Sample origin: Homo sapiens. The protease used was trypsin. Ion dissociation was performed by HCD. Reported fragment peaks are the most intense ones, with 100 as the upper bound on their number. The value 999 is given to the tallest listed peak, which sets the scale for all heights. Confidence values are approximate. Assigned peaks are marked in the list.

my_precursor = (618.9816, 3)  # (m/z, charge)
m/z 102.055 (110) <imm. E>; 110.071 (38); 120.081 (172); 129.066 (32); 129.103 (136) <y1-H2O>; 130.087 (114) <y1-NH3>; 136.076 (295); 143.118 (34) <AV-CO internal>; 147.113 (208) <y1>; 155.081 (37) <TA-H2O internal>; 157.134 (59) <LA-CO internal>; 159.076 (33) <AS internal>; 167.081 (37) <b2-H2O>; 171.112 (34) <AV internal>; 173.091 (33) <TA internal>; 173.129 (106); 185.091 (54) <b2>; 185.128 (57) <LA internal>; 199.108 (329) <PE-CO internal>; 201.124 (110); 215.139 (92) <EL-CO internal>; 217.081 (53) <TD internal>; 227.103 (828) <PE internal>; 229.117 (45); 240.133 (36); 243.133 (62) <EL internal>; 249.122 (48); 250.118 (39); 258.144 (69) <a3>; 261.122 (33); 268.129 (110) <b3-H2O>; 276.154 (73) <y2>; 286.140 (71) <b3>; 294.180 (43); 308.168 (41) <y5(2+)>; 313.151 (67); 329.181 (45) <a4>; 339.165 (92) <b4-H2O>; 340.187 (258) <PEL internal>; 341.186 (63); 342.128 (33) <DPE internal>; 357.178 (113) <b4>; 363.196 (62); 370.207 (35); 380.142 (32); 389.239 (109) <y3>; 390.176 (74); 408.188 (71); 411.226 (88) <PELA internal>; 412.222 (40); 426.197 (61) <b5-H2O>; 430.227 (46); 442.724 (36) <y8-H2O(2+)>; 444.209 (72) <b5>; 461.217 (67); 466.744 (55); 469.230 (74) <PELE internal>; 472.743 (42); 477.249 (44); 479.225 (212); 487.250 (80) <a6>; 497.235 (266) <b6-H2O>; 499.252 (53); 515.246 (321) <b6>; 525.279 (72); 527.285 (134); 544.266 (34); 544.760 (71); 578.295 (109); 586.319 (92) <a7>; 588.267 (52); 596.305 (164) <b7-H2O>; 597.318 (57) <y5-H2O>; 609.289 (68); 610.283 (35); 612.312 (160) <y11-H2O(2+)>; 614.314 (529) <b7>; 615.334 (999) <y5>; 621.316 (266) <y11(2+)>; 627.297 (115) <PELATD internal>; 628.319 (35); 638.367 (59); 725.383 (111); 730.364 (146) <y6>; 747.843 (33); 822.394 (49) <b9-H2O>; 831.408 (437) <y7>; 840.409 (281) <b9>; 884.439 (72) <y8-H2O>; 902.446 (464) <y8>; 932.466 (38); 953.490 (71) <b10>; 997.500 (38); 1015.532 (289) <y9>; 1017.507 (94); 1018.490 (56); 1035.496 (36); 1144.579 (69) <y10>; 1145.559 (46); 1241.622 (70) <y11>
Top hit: PSTASAVPELATDPELEK
Certainty: 99%
Next best: none
Share of listed intensity explained: 74%
Backbone bonds with an ion: 15 of 17
Taxon: Homo sapiens